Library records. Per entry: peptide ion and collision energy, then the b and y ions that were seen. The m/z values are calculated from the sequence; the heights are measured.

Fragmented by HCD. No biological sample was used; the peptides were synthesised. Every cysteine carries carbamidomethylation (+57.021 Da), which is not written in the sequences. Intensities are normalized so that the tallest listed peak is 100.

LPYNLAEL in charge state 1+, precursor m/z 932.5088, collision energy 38
<peaks>
(132.102,1) [y1]
(211.144,46) [b2]
(332.182,1) [y3]
(374.207,19) [b3]
(488.250,100) [b4]
(601.334,9) [b5]
(672.372,2) [b6]
(801.414,1) [b7]
</peaks>

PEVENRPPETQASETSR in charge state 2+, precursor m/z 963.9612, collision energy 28
<peaks>
(175.119,11) [y1]
(227.103,8) [b2]
(363.199,21) [y3]
(679.837,7) [y12^2+]
(725.358,37) [b6]
(736.858,69) [y13^2+]
(801.379,9) [y14^2+]
(850.914,100) [y15^2+]
(879.417,21) [y8]
(1048.506,14) [b9]
(1202.565,60) [y11]
(1564.724,8) [b14]
(1665.771,7) [b15]
</peaks>

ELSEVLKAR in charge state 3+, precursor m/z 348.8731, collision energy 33
<peaks>
(175.119,51) [y1]
(187.629,1) [y3^2+]
(243.134,4) [b2]
(244.171,9) [y4^2+]
(246.156,100) [y2]
(293.705,22) [y5^2+]
(330.166,1) [b3]
(358.227,9) [y6^2+]
(374.251,61) [y3]
(401.743,29) [y7^2+]
(487.335,74) [y4]
(586.404,44) [y5]
(715.446,4) [y6]
(802.478,3) [y7]
</peaks>

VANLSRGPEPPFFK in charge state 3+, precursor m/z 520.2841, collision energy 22
<peaks>
(147.113,1) [y1]
(171.113,22) [b2]
(221.128,1) [y3^2+]
(285.156,6) [b3]
(294.181,1) [y2]
(318.181,2) [y5^2+]
(321.190,1) [b6^2+]
(349.701,1) [b7^2+]
(398.240,2) [b4]
(431.229,1) [y7^2+]
(459.740,1) [y8^2+]
(462.749,2) [b9^2+]
(485.272,1) [b5]
(511.275,1) [b10^2+]
(537.790,2) [y9^2+]
(538.302,2) [y4]
(559.801,1) [b11^2+]
(581.306,21) [y10^2+]
(635.355,6) [y5]
(637.848,16) [y11^2+]
(641.373,1) [b6]
(694.870,100) [y12^2+]
(698.394,1) [b7]
(706.870,1) [b13^2+]
(730.388,43) [y13^2+]
(764.398,1) [y6]
(861.451,1) [y7]
(918.472,1) [y8]
(924.490,1) [b9]
</peaks>

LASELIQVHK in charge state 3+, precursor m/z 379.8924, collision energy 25
<peaks>
(147.113,16) [y1]
(185.128,36) [b2]
(256.153,2) [y4^2+]
(272.160,2) [b3]
(284.172,35) [y2]
(312.695,5) [y5^2+]
(369.237,28) [y6^2+]
(383.240,23) [y3]
(401.203,30) [b4]
(433.758,17) [y7^2+]
(477.274,100) [y8^2+]
(496.282,11) [b9^2+]
(511.299,60) [y4]
(512.793,93) [y9^2+]
(514.287,14) [b5]
(624.383,76) [y5]
(737.467,64) [y6]
(866.509,18) [y7]
(953.541,4) [y8]
</peaks>

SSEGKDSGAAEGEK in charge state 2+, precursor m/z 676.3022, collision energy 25
<peaks>
(147.113,26) [y1]
(175.071,9) [b2]
(333.177,39) [y3]
(361.135,9) [b4]
(462.219,6) [y4]
(489.230,9) [b5]
(510.217,11) [b11^2+]
(524.749,65) [y11^2+]
(533.257,27) [y5]
(589.270,73) [y12^2+]
(603.249,7) [b13^2+]
(604.257,32) [b6]
(632.786,19) [y13^2+]
(661.315,24) [y7]
(748.347,44) [y8]
(863.374,100) [y9]
(991.469,8) [y10]
(1019.428,28) [b11]
(1048.491,24) [y11]
(1205.492,27) [b13]
</peaks>

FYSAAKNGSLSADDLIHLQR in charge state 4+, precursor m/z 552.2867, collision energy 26
<peaks>
(175.119,2) [y1]
(277.164,3) [y4^2+]
(303.178,2) [y2]
(311.139,13) [b2]
(333.706,1) [y5^2+]
(389.875,1) [y10^3+]
(390.248,2) [y6^2+]
(398.171,2) [b3]
(416.262,3) [y3]
(427.570,1) [y11^3+]
(447.761,3) [y7^2+]
(463.722,1) [b9^2+]
(469.208,1) [b4]
(505.275,3) [y8^2+]
(540.245,1) [b5]
(540.793,5) [y9^2+]
(556.301,3) [y15^3+]
(579.980,7) [y16^3+]
(584.309,16) [y10^2+]
(599.299,1) [b12^2+]
(603.659,8) [y17^3+]
(632.669,100) [y18^3+]
(635.323,1) [b18^3+]
(640.852,4) [y11^2+]
(666.405,3) [y5]
(684.367,1) [y12^2+]
(687.024,13) [y19^3+]
(712.878,2) [y13^2+]
(769.900,4) [y14^2+]
(779.489,1) [y6]
(833.947,1) [y15^2+]
(869.466,1) [y16^2+]
(894.516,1) [y7]
(926.437,1) [b9]
(1009.543,1) [y8]
(1080.580,1) [y9]
</peaks>

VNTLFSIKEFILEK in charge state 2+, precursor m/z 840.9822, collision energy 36
<peaks>
(147.113,37) [y1]
(214.119,84) [b2]
(276.155,34) [y2]
(315.166,100) [b3]
(389.239,35) [y3]
(428.250,9) [b4]
(502.324,16) [y4]
(553.826,2) [y9^2+]
(575.319,2) [b5]
(627.361,8) [y10^2+]
(649.392,23) [y5]
(662.351,3) [b6]
(683.903,3) [y11^2+]
(778.435,24) [y6]
(791.448,3) [y13^2+]
(906.529,33) [y7]
(1019.614,14) [y8]
(1032.572,11) [b9]
(1106.646,32) [y9]
(1179.641,10) [b10]
(1253.714,31) [y10]
(1366.798,6) [y11]
(1467.846,3) [y12]
</peaks>

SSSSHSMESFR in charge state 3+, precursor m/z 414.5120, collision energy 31
<peaks>
(175.071,31) [b2]
(175.119,16) [y1]
(322.187,5) [y2]
(409.219,30) [y3]
(447.200,85) [y7^2+]
(486.194,6) [b5]
(490.716,32) [y8^2+]
(534.232,65) [y9^2+]
(538.262,30) [y4]
(573.226,2) [b6]
(577.748,62) [y10^2+]
(669.302,35) [y5]
(756.334,100) [y6]
(893.393,12) [y7]
(980.425,4) [y8]
</peaks>

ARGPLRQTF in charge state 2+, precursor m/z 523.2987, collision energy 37
<peaks>
(166.086,33) [y1]
(228.146,25) [b2]
(248.156,1) [b5^2+]
(267.134,21) [y2]
(285.167,7) [b3]
(326.206,40) [b6^2+]
(381.219,5) [y6^2+]
(382.220,5) [b4]
(390.235,12) [b7^2+]
(395.193,2) [y3]
(409.730,8) [y7^2+]
(440.759,13) [b8^2+]
(487.780,7) [y8^2+]
(495.304,34) [b5]
(551.294,10) [y4]
(651.405,10) [b6]
(664.378,6) [y5]
(761.430,21) [y6]
(818.452,100) [y7]
</peaks>

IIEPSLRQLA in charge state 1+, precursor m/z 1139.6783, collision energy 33
<peaks>
(356.218,4) [b3]
(784.468,100) [y7]
(809.488,18) [b7]
(913.510,4) [y8]
(937.547,6) [b8]
(1050.631,8) [b9]
</peaks>